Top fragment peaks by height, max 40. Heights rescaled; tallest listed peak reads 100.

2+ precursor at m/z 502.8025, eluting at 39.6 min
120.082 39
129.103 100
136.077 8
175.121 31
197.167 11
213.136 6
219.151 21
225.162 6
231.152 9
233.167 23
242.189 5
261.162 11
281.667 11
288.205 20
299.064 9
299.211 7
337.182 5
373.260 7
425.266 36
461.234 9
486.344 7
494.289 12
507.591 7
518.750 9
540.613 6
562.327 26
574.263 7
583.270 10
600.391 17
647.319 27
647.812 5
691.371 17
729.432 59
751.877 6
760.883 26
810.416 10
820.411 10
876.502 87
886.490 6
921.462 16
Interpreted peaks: 120.08 [imm F], 175.12 [y1], 373.26 [y3], 486.34 [y4], 494.29 [parent-NH3^2+], 600.39 [y5], 729.43 [y6], 876.50 [y7]
First choice: KFENIVVR 0.99
Modifications: none; Elemental formula: C46H77N13O12; Calculated mass: 1003.5815 Da; Precursor error: +8.9 ppm; Intensity explained: 35%; Bond coverage: 6 of 7; Stretches of unproven order: none

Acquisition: Enzyme used for proteolysis: trypsin. Instrument: Orbitrap Fusion Lumos; fragmentation: HCD.